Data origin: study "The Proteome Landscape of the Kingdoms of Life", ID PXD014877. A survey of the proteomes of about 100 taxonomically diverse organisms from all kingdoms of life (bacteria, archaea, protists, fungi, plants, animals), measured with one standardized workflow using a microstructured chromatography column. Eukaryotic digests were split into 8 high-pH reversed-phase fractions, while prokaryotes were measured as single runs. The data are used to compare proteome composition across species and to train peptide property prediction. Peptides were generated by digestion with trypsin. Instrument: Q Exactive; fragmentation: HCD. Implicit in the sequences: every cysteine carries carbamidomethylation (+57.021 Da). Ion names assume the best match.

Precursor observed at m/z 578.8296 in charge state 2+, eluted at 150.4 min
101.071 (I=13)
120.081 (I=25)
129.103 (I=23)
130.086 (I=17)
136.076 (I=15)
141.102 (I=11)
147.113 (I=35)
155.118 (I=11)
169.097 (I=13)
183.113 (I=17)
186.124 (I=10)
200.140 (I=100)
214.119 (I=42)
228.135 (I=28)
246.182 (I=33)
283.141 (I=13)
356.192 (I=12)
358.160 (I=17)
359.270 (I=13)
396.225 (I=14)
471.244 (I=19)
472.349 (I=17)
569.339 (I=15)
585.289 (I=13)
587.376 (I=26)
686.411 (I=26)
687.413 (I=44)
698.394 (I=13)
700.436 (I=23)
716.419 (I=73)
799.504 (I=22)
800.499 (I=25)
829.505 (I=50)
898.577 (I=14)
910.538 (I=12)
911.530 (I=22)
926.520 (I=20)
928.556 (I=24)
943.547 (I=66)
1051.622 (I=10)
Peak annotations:
200.140: internal NL-CO
716.419: y6
943.547: y8
829.505: y7
214.119: b3
147.113: y1
246.182: y2
228.135: internal NL
587.376: y5
129.103: y1-H2O
926.520: y8-NH3
471.244: internal LEDL
130.086: y1-NH3
358.160: internal LED
472.349: y4
359.270: y3
186.124: a3
Likeliest peptide: GGVNLEDLIVK
Confidence: firm, 99%
Other possibilities: none in contention
Calculated mass: 1155.6499 Da; Share of listed intensity explained: 59%; Taxon: Gallus gallus; Observed mass: 1155.645 Da; Order not fixed by the main ion series: G1-V3